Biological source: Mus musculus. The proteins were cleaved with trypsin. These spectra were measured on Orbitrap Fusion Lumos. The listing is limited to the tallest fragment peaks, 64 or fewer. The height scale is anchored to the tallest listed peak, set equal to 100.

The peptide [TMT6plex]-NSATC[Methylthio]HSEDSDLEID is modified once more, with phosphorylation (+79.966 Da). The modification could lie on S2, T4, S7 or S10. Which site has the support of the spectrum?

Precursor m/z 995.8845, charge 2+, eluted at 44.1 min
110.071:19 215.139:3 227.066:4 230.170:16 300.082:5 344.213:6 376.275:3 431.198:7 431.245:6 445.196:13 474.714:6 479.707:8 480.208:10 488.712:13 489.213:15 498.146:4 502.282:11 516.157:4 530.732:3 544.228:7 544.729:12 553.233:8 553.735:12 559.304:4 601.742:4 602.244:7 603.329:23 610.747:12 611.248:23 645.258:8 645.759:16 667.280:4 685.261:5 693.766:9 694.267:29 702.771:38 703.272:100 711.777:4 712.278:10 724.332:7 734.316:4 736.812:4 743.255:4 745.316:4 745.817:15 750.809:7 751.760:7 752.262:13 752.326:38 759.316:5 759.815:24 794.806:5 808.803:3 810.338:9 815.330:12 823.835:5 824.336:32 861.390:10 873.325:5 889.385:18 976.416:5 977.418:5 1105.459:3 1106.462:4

Putting the modification on S10 matches b7^2 at 488.712, b8^2 at 553.233 and b9^2 at 610.747; putting it on S7 does not. On the basis of b4 at 603.329, b5 at 752.326 and b6 at 889.385, the site that fits is S10, not T4. It is S10, and not S2, that fits b4 at 603.329, b5 at 752.326 and b6 at 889.385. The modification is located at S10, i.e. [TMT6plex]-NSATC[Methylthio]HSEDS[Phospho]DLEID.

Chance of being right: 0.99
Peak annotations: 344.213 (b1), 431.245 (b2), 502.282 (b3), 603.329 (b4), 752.326 (b5), 889.385 (b6), 976.416 (b7), 488.712 (b7^2), 1105.459 (b8), 553.233 (b8^2), 610.747 (b9^2), 751.760 (b11^2), 734.316 (b5-H2O), 479.707 (b7-H2O^2), 544.228 (b8-H2O^2), 601.742 (b9-H2O^2), 645.258 (b10-H3PO4^2), 702.771 (b11-H3PO4^2), 759.316 (b12-H3PO4^2), 823.835 (b13-H3PO4^2), 724.332 (a5), 861.390 (a6), 110.071 (immonium H), 230.170 (whole tag), 480.208 (b7-H2O^2 13C), 489.213 (b7^2 13C), 752.262 (b11^2 13C), 977.418 (b7 13C), 1106.462 (b8 13C)